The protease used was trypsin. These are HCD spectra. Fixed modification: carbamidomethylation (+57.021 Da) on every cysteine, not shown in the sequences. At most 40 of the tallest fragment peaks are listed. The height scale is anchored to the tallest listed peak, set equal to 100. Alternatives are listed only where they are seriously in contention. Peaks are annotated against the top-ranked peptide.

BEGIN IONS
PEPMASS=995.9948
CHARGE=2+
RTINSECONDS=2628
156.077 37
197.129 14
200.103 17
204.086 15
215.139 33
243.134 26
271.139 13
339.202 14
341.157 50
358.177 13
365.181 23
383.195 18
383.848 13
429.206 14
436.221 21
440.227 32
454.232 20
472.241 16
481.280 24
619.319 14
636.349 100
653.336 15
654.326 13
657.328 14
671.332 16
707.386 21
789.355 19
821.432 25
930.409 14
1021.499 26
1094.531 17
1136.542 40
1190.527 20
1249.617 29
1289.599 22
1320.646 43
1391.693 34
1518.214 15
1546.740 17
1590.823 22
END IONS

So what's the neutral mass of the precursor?
(m/z − 1.00728) × 2 = 1989.975 Da.

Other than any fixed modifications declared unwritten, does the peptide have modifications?
None to report.

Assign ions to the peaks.
156.077 is y1, 341.157 is y3, 440.227 is y4, 636.349 is y6, 707.386 is y7, 821.432 is y8, 1021.499 is y10, 1136.542 is y11, 1249.617 is y12, 1320.646 is y13, 1391.693 is y14, 243.134 is b2, 472.241 is b5, 671.332 is b7, 619.319 is y6-NH3, 383.195 is b4-H2O, 454.232 is b5-H2O, 653.336 is b7-H2O, 215.139 is a2, 197.129 is internal-PV, 200.103 is internal-AQ, 271.139 is internal-AQA, 481.280 is internal-PVVNA

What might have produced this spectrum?
ELASAQAALDAENAPVVNAH (confidence 99%)

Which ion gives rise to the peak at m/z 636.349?
That peak, m/z 636.349, is y6: the last 6 residues (PVVNAH), charge 1+.

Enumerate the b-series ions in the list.
b2, b5 and b7.